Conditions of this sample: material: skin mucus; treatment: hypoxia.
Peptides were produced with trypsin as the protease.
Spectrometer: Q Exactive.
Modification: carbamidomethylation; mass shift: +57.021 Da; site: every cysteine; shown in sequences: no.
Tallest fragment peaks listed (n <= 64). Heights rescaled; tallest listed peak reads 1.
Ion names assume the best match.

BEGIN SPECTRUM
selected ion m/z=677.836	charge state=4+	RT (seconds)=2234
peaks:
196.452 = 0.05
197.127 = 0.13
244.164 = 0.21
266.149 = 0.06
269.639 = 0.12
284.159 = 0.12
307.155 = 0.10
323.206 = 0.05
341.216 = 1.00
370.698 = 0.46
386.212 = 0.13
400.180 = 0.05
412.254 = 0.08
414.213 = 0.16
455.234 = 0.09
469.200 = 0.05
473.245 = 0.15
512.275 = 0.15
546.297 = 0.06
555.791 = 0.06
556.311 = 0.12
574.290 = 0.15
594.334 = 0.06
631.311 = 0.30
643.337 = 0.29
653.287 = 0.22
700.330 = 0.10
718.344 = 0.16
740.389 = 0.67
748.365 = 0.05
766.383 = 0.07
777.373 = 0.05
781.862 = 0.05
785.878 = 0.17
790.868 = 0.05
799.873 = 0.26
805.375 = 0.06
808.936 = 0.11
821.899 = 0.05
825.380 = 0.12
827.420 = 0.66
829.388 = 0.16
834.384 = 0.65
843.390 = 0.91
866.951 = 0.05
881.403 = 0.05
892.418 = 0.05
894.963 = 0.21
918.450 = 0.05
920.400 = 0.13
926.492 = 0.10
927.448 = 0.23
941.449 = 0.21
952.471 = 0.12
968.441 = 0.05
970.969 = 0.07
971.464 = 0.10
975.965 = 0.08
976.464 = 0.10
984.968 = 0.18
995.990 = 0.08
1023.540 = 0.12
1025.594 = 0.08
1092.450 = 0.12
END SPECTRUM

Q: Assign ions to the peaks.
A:
197.127,internal PV
244.164,y2
266.149,internal APP
284.159,internal PVS
307.155,b7-H2O++
323.206,y3-H2O
341.216,y3
370.698,y8++
386.212,b4
400.180,internal PSGSA
412.254,y4
414.213,y9++
455.234,b5-H2O
473.245,b5
512.275,y11++
546.297,a6
555.791,y12++
574.290,b6
631.311,b7
643.337,y7
653.287,b14++
700.330,b8-H2O
718.344,b8
740.389,y8
790.868,b17-H2O++
799.873,b17++
805.375,b9
808.936,y17++
827.420,y9
834.384,b18-H2O++
843.390,b18++
894.963,y19++
920.400,b10
926.492,y10
941.449,b20++
952.471,y20++
975.965,b21-H2O++
976.464,b21-H2O++ isotope
984.968,b21++
995.990,y21++
1023.540,y11
1092.450,b12

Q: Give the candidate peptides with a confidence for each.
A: RSAASTGSSDGDGRPPVSPVSPSGSAPPK (high)

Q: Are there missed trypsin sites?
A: Uncut after R1; total 1.

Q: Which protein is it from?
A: Eukaryotic translation initiation factor 4B (EIF4B, A0A671XHA2), residues 512 to 540.

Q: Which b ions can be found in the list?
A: b4, b5, b6, b7, b8, b9, b10, b12, b14, b17, b18, b20 and b21.

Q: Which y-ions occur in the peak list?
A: y2, y3, y4, y7, y8, y9, y10, y11, y12, y17, y19, y20 and y21.